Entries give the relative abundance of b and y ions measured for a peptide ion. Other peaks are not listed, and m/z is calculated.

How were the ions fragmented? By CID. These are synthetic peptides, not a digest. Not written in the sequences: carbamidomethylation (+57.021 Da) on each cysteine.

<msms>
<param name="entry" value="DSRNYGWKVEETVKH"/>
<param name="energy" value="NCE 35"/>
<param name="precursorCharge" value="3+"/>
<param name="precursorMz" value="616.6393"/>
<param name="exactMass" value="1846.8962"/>
<mass>284.172 359.167 421.224 440.191 473.210 484.288 485.272 504.238 553.773 578.311 636.274 682.815 688.354 693.295 733.339 742.373 745.375 782.873 823.426 841.441 846.921 879.374 1007.469 1106.538</mass>
<int>1 1 2 1 2 3 4 2 15 45 4 5 2 4 4 8 3 10 1 8 100 20 5 2</int>
<label>"y2" "b3" "y7 2+" "b7 2+" "b4" "y4" "y8 2+" "b8 2+" "b9 2+" "y9 2+" "b5" "b11 2+" "y11 2+" "b6" "b12 2+" "y6" "y12 2+" "b13 2+" "y13 2+" "y7" "b14 2+" "b7" "b8" "b9"</label>
</msms>

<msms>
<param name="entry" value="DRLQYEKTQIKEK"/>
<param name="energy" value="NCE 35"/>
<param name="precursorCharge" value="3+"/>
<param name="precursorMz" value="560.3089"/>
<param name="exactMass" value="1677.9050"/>
<mass>272.135 276.155 323.200 373.724 385.219 403.196 404.250 437.771 467.243 502.293 513.278 517.334 581.796 583.824 638.338 645.393 647.854 676.341 702.386 704.396 746.441 766.907 805.384 874.536 933.479 1003.578 1275.669</mass>
<int>10 12 3 16 5 3 9 17 7 26 41 64 9 5 12 24 5 29 86 14 66 100 71 10 41 3 2</int>
<label>"b2" "y2" "y5 2+" "y6 2+" "b3" "b6 2+" "y3" "y7 2+" "b7 2+" "y8 2+" "b4" "y4" "b9 2+" "y9 2+" "b10 2+" "y5" "y10 2+" "b5" "b11 2+" "y11 2+" "y6" "b12 2+" "b6" "y7" "b7" "y8" "b10"</label>
</msms>

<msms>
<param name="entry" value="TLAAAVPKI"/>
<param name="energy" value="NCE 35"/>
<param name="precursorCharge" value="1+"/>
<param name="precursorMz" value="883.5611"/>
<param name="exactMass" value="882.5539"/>
<mass>260.197 286.176 357.250 428.250 456.318 527.355 598.392 624.372 669.429 752.466</mass>
<int>3 3 100 32 26 57 7 3 8 11</int>
<label>"y2" "b3" "y3" "b5" "y4" "y5" "y6" "b7" "y7" "b8"</label>
</msms>

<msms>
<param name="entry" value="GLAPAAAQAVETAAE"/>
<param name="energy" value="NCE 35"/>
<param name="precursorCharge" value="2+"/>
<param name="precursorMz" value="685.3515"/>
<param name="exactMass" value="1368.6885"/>
<mass>219.098 242.150 290.135 339.203 391.182 410.240 481.277 520.225 552.314 619.293 690.330 751.410 818.389 850.478 889.426 960.463 979.521 1080.568 1128.553 1151.605 1222.643</mass>
<int>16 16 5 3 21 13 46 74 51 31 3 30 61 100 54 21 49 13 69 44 31</int>
<label>"y2" "b3" "y3" "b4" "y4" "b5" "b6" "y5" "b7" "y6" "y7" "b9" "y8" "b10" "y9" "y10" "b11" "b12" "y12" "b13" "b14"</label>
</msms>

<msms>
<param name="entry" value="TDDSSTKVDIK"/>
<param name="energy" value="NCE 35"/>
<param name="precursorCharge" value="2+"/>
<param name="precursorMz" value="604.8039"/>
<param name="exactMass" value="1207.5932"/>
<mass>217.082 260.197 332.109 375.224 419.141 439.253 474.292 475.209 496.767 554.280 703.435 735.316 790.467 834.384 877.499 949.411 992.526 1062.495</mass>
<int>2 49 3 4 1 6 4 2 34 4 5 2 7 4 7 100 6 9</int>
<label>"b2" "y2" "b3" "y3" "b4" "y8 2+" "y4" "b9 2+" "y9 2+" "y10 2+" "y6" "b7" "y7" "b8" "y8" "b9" "y9" "b10"</label>
</msms>

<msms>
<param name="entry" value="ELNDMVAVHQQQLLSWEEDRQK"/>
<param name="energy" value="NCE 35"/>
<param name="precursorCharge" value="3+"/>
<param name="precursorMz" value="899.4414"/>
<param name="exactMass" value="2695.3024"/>
<mass>431.272 472.204 539.252 546.299 569.271 595.794 603.244 633.301 652.336 675.342 697.330 702.313 716.365 753.872 773.350 780.394 804.385 810.414 844.424 853.930 872.418 912.953 946.970 962.487 990.464 998.006 1009.477 1011.491 1047.540 1077.496 1113.060 1133.526 1137.536 1170.574 1190.580 1211.576 1227.595 1265.594 1275.606 1303.664 1431.723 1506.737 1619.821</mass>
<int>10 3 3 3 1 4 4 1 4 6 1 4 7 4 4 4 8 3 18 6 5 47 1 30 9 100 4 2 53 17 28 4 2 10 7 3 28 2 7 2 2 2 2</int>
<label>"y3" "b4" "y8 2+" "y4" "b10 2+" "y9 2+" "b5" "b11 2+" "y10 2+" "y5" "b12 2+" "b6" "y11 2+" "b13 2+" "b7" "y12 2+" "y6" "b14 2+" "y13 2+" "b15 2+" "b8" "y14 2+" "b16 2+" "y15 2+" "y7" "y16 2+" "b9" "b17 2+" "y17 2+" "y8" "y18 2+" "b19 2+" "b10" "y19 2+" "y9" "b20 2+" "y20 2+" "b11" "b21 2+" "y10" "y11" "b13" "b14"</label>
</msms>

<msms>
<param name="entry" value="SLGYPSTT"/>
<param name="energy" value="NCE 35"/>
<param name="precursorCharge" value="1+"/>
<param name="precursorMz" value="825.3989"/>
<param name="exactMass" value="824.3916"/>
<mass>405.198 421.208 518.261 568.261 605.293 625.283 706.341</mass>
<int>100 5 5 12 8 18 25</int>
<label>"y4" "b4" "b5" "y5" "b6" "y6" "b7"</label>
</msms>

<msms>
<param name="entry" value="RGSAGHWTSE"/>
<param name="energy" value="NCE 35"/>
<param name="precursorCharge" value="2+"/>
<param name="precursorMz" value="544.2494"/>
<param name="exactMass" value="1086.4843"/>
<mass>235.092 283.643 301.162 336.140 358.654 372.199 376.683 427.207 429.220 470.723 522.219 566.279 659.278 716.300 752.359 853.406 931.390 940.438</mass>
<int>8 8 1 9 2 4 39 100 8 35 23 72 5 3 51 13 2 4</int>
<label>"y2" "b6 2+" "b3" "y3" "y6 2+" "b4" "b7 2+" "b8 2+" "b5" "b9 2+" "y4" "b6" "y5" "y6" "b7" "b8" "y9" "b9"</label>
</msms>